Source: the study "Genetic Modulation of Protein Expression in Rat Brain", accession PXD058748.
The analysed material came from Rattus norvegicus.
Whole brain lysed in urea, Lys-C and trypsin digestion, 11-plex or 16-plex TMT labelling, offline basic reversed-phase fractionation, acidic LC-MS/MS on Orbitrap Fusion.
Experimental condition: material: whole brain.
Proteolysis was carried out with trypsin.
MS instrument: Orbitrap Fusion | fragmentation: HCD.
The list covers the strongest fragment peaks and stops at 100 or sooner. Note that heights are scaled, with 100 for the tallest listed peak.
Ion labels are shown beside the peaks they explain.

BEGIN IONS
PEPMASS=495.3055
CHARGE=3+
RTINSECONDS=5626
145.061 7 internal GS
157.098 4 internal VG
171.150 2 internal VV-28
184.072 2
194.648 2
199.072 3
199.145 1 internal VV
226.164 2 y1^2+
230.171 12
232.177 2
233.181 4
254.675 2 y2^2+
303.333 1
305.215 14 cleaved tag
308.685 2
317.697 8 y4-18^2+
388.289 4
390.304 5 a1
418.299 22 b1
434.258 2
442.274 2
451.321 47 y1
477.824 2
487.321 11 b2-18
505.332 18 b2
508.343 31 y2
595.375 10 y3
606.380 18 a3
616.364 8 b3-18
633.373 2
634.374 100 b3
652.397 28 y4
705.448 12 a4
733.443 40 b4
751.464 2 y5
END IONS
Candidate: [TMTpro]-LSEVVGSGK[TMTpro]
Match confidence: 99%
Calculated mass: 1482.8903 Da; Precursor error: +2.9 ppm; Backbone bonds with an ion: 8 of 8; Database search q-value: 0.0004; Protein match: Dihydrolipoamide acetyltransferase component of pyruvate dehydrogenase complex (Dbt, F7EMY8); Residues: 188-196; Observed mass: 1482.895 Da